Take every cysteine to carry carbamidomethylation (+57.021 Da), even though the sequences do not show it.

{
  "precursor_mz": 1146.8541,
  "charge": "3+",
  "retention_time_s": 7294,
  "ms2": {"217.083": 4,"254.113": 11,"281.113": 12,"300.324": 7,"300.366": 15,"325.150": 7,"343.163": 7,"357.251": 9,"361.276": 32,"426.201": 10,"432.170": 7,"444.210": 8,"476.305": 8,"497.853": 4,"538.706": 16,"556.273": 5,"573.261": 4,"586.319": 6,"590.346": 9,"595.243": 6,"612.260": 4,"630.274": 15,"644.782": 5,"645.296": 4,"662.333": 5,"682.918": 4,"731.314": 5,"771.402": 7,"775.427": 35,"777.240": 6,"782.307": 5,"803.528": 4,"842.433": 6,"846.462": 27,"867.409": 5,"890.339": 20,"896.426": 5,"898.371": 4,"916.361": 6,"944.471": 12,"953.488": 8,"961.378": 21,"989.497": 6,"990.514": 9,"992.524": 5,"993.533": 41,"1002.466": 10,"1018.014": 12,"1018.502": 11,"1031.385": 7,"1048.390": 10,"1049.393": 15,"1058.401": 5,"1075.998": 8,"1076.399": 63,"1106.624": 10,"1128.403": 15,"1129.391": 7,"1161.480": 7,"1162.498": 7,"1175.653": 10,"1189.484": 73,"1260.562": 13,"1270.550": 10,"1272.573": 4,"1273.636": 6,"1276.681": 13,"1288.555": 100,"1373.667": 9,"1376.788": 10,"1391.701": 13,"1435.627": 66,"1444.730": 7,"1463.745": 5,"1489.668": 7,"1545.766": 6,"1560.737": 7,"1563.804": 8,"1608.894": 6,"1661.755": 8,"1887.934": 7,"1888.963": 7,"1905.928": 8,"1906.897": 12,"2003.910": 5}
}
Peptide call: MYHDDDLADLVFPSSATADTS(+79.97)IFAGQNDPLK(+4.03) (0.90); or MYHDDDLADLVFPSSATADT(+79.97)SIFAGQNDPLK(+4.03) (0.10)
Positional isomers that this scan does not fully resolve.
Monoisotopic mass: 3437.5312 Da
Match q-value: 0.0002
Source protein: Microtubule-associated protein 4 (MAP4, P27816)
Protein positions: 143-173
Observed mass: 3437.540 Da
Order taken from the database: M1-H3, S14-A16, D19-T20, G25-Q26, P29-K31
Fragment annotation (first sequence):
361.276 → y(3)
476.305 → y(4)
590.346 → y(5)
775.427 → y(7)
846.462 → y(8)
993.533 → y(9)
1106.624 → y(10)
1273.636 → y(11)
1489.668 → y(13)
1560.737 → y(14)
1661.755 → y(15)
1906.897 → y(18)
2003.910 → y(19)
1002.466 → y(19)^2
1075.998 → y(20)^2
432.170 → b(3)
777.240 → b(6)
890.339 → b(7)
961.378 → b(8)
1076.399 → b(9)
538.706 → b(9)^2
1189.484 → b(10)
595.243 → b(10)^2
1288.555 → b(11)
644.782 → b(11)^2
1435.627 → b(12)
1175.653 → y(11)-98
1276.681 → y(12)-98
1391.701 → y(13)-98
1563.804 → y(15)-98
1905.928 → y(19)-98
953.488 → y(19)-98^2
1058.401 → b(9)-18
1270.550 → b(11)-18
1260.562 → a(11)
217.083 → int DT
343.163 → int PSSA
444.210 → int PSSAT

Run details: Origin (species): Homo sapiens. Recorded for this sample: strain: Jurkat (CD22BBz CAR clone) co-incubated with NALM6; material: cells; time: 15 min co-incubation; extract: phosphopeptides (TiO2 and Fe-NTA enrichment); fraction: high pH fraction 6. The protease used was trypsin. Acquisition details: instrument Q Exactive HF-X, fragmentation HCD.